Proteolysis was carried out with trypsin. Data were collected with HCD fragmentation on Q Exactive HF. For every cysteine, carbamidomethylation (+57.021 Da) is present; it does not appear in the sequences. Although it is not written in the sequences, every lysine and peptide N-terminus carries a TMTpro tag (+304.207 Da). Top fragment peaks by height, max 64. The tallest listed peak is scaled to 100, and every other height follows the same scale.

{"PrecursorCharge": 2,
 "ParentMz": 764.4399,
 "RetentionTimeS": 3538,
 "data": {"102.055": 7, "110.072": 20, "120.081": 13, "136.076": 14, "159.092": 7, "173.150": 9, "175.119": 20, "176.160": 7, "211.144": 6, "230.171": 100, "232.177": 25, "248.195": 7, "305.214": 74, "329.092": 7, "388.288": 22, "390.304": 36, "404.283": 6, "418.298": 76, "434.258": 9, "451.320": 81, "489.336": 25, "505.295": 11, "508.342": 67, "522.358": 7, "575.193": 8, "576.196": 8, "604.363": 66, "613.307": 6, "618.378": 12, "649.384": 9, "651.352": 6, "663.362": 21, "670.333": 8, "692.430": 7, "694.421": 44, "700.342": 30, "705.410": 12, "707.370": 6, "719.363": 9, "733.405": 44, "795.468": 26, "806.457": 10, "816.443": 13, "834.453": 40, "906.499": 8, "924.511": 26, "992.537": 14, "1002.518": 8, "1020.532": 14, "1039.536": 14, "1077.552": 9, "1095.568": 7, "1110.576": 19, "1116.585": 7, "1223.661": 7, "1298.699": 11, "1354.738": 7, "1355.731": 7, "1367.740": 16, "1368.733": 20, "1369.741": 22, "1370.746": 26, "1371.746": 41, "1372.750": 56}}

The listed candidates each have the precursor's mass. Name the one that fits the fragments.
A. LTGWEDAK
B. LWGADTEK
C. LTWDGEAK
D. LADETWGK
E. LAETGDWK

Answer: D

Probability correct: 99%
Ions assigned:
mz,ion
102.055,Imm-E
159.092,Imm-W
305.214,cleaved tag
390.304,a1
418.298,b1
451.320,y1
489.336,b2
508.342,y2
604.363,b3
694.421,y3
705.410,a4
733.405,b4
795.468,y4
806.457,a5
816.443,b5-H2O
834.453,b5
906.499,y5-H2O
924.511,y5
992.537,a6
1002.518,b6-H2O
1020.532,b6
1039.536,y6
1077.552,b7
1110.576,y7